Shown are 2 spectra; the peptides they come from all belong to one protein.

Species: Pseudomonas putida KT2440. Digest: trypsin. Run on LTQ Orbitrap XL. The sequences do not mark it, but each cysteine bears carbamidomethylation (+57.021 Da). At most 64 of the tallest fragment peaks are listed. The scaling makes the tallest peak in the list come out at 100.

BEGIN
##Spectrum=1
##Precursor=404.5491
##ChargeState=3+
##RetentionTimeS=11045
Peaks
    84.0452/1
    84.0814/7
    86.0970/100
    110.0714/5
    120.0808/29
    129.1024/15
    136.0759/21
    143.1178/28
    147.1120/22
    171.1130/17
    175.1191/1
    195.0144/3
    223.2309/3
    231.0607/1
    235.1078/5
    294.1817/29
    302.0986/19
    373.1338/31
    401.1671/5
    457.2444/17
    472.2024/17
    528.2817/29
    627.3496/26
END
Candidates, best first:
  AVDDAIVAYFK: confident, 99%
Fragment ions: 147.11 [y1]; 294.18 [y2]; 457.24 [y3]; 528.28 [y4]; 627.35 [y5]; 171.11 [b2]; 401.17 [b4]; 472.20 [b5]; 129.10 [y1-H2O]; 143.12 [a2]; 231.06 [internal DD]; 235.11 [internal AY]; 302.10 [internal DDA]; 84.08 [Imm-K-NH3]; 86.10 [Imm-L/I]; 120.08 [Imm-F]; 136.08 [Imm-Y]

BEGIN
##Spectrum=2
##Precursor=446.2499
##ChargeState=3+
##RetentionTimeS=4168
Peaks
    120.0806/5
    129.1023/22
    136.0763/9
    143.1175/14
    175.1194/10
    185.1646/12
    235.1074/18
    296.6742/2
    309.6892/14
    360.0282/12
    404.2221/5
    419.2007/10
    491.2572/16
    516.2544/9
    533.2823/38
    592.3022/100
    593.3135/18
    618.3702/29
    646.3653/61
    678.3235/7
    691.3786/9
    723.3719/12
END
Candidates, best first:
  VRYNLVTSQTR: confident, 99%
Fragment ions: 175.12 [y1]; 404.22 [y3]; 491.26 [y4]; 592.30 [y5]; 691.38 [y6]; 533.28 [b4]; 646.37 [b5]; 120.08 [b2-NH3++]; 516.25 [b4-NH3]; 618.37 [a5]; 136.08 [Imm-Y]

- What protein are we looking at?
  Glutamate / aspartate ABC transporter-periplasmic binding protein (gltI, Q88NY2).

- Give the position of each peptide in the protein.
  VRYNLVTSQTR (85-95), AVDDAIVAYFK (248-258).

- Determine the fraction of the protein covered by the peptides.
  Out of 306 residues, 22; that is 7%.